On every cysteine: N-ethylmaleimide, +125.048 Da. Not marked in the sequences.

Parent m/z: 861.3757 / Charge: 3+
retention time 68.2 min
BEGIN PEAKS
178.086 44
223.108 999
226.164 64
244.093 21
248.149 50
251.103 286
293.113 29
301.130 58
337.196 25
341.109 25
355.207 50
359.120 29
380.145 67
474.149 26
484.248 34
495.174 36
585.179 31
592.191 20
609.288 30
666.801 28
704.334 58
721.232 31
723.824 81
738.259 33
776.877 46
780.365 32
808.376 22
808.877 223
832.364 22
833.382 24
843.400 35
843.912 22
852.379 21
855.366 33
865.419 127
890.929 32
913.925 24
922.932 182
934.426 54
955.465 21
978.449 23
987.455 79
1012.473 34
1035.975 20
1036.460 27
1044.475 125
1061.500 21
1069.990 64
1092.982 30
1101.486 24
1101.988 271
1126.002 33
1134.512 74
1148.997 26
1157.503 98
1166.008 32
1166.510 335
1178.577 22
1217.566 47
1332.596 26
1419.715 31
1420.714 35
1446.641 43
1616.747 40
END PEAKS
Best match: SYEDNEDLGLNDM[+15.9949]K[+8.0142]TEGYEEK[+8.0142]A [very strong, 99%]
Modifications: oxidation on M13, a heavy SILAC label on K14 and a heavy SILAC label on K21; Molecular formula: C94[13C]12H160N22[15N]4O46S; Precursor error: +2.6 ppm; Share of listed intensity explained: 88%; Bonds covered: 18 of 21; Observed mass: 2581.105 Da; Order not fixed by the main ion series: M13-K14, G17-Y18, K21-A22
Fragment assignments: y2 = 226.164 | y3 = 355.207 | y4 = 484.248 | y6 = 704.334 | y7 = 833.382 | y8 = 934.426 | y10 = 1217.566 | y10(2+) = 609.288 | y11 = 1332.596 | y11(2+) = 666.801 | y12 = 1446.641 | y12(2+) = 723.824 | y13(2+) = 780.365 | y14 = 1616.747 | y14(2+) = 808.877 | y15(2+) = 865.419 | y16(2+) = 922.932 | y17(2+) = 987.455 | y18(2+) = 1044.475 | y19(2+) = 1101.988 | y20(2+) = 1166.510 | y21(3+) = 832.364 | b2 = 251.103 | b3 = 380.145 | b4 = 495.174 | b6 = 738.259 | y3-18 = 337.196 | y14-64(2+) = 776.877 | y16-64(2+) = 890.929 | y16-18(2+) = 913.925 | y17-18(2+) = 978.449 | y18-64(2+) = 1012.473 | y19-64(2+) = 1069.990 | y19-18(2+) = 1092.982 | y20-64(2+) = 1134.512 | y20-18(2+) = 1157.503 | b5-17 = 592.191 | b6-17 = 721.232 | a2 = 223.108 | p-18(3+) = 855.366 | internal NE = 244.093 | internal YE = 293.113 | internal EDN-18 = 341.109 | internal EDN = 359.120 | internal DNED = 474.149

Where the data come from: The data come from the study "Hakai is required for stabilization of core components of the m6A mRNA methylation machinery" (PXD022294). The material is from Drosophila melanogaster. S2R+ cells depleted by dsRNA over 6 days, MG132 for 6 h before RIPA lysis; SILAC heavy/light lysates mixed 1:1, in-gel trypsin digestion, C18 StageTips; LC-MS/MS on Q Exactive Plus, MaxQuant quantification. The sample: strain: S2R+; material: cells; silac mix: Hakai knockdown (heavy) vs lacZ control knockdown (light), forward. The proteins were cleaved with trypsin. MS instrument: Q Exactive Plus | fragmentation: HCD.